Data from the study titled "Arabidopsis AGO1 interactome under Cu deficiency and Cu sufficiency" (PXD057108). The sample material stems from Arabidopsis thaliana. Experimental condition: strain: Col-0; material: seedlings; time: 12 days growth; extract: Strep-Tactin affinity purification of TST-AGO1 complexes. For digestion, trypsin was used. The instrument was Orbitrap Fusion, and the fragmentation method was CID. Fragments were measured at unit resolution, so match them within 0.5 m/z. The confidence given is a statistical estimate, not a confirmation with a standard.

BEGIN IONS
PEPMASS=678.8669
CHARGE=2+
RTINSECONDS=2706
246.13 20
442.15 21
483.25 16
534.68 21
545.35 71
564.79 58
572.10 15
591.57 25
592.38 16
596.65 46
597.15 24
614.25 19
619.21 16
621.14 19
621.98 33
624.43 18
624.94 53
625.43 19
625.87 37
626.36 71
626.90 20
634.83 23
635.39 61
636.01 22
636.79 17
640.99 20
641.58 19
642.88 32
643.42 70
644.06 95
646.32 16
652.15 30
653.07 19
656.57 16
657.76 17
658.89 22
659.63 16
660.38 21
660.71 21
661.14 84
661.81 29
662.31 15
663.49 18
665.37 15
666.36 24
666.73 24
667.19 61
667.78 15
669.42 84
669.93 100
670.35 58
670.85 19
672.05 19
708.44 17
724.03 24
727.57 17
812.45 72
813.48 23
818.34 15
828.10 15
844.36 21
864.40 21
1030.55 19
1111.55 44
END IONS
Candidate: GLRDAIADGIEAR (0.99)
Modified residues: none
Calculated monoisotopic mass: 1355.7157 Da
Intensity explained: 24%
Cleavages seen: 7 of 12
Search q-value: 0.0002
Precursor neutral mass: 1355.719 Da
Fragment matches: {"246.13": "y(2)", "545.35": "y(5)", "660.38": "y(6)", "844.36": "y(8)", "1030.55": "y(10)", "442.15": "b(4)", "626.36": "b(6)", "812.45": "b(8)", "1111.55": "b(11)", "669.93": "p-H2O++", "813.48": "b(8) isotope"}